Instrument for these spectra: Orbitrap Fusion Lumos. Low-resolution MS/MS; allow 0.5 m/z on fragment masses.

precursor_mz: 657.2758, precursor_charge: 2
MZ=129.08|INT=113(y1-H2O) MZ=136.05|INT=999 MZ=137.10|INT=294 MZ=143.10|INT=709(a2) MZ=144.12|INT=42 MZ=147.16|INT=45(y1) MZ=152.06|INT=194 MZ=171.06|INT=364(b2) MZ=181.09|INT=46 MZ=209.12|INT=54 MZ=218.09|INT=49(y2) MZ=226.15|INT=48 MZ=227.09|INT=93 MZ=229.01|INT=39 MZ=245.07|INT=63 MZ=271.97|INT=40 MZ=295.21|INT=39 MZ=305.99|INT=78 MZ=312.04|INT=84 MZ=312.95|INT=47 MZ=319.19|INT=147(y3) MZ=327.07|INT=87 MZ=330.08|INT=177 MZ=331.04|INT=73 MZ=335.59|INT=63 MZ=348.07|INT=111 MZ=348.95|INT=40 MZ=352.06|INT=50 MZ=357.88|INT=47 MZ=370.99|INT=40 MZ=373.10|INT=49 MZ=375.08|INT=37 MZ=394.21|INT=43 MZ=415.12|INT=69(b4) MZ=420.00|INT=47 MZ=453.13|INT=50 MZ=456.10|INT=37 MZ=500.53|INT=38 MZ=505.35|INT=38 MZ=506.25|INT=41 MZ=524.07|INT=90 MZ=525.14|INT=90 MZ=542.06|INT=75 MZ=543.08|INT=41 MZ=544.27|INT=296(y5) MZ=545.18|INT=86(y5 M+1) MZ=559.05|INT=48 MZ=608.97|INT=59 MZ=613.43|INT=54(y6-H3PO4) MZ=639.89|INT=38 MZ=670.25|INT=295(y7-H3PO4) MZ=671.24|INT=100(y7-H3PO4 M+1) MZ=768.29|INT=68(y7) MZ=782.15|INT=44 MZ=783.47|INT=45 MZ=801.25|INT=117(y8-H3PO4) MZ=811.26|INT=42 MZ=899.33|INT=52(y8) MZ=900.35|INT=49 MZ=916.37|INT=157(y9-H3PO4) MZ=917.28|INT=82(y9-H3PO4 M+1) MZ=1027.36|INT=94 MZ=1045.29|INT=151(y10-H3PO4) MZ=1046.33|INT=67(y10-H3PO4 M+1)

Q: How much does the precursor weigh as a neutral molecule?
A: 1312.537 Da = 2 × (m/z − 1.00728).

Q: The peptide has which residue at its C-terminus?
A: Lysine (K)

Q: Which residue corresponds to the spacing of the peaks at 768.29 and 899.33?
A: The gap is 131.04, which matches methionine (M), residue mass 131.04.

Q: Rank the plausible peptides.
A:
1. AVEDMGS[+79.9663]PQTAK (secure, 99%)

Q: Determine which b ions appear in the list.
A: b2 and b4.

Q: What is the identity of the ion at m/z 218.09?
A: The peak at m/z 218.09 is y2: the last 2 residues (AK), charge 1+.

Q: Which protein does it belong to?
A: Clustered mitochondria protein homolog (Cluh, Q5SW19), residues 1294 to 1305.